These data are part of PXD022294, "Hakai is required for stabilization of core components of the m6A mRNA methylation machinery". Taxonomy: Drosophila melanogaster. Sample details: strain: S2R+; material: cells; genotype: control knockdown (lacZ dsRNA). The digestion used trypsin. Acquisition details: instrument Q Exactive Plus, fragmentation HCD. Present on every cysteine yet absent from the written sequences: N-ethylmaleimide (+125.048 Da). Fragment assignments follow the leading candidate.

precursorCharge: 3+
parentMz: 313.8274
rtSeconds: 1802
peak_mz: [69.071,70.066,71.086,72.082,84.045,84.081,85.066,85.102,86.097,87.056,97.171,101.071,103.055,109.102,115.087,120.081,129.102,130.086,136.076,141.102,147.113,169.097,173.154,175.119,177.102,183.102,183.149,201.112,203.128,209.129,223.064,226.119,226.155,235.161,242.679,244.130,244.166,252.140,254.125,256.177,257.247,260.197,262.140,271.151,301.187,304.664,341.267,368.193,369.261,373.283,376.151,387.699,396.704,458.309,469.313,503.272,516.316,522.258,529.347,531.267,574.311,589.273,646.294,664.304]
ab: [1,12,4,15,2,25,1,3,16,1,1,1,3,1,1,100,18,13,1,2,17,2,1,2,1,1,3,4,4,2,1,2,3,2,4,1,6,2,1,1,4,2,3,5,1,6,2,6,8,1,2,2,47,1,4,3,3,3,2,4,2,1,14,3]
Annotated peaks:
imm. F: 120.081
y(7)++: 396.704
imm. K-NH3: 84.081
y(1)-H2O: 129.102
y(1): 147.113
y(1)-NH3: 130.086
imm. P: 70.066
y(6)++: 368.193
internal GGR: 271.151
y(2): 262.140
y(4): 522.258
y(7)-H2O++: 387.699
internal PYD: 376.151
imm. Y: 136.076
a(2): 177.102
y(2)-H2O: 244.130
Candidate peptides:
  FGGRPYDK [99%]
Precursor error: -0.7 ppm | Cleavages seen: 5 of 7 | From protein: Fatty acid desaturase (Desat1, Q9U972) | Protein positions: 271-278 | Observed mass: 938.460 Da | Order taken from the database: G3-R4, P5-Y6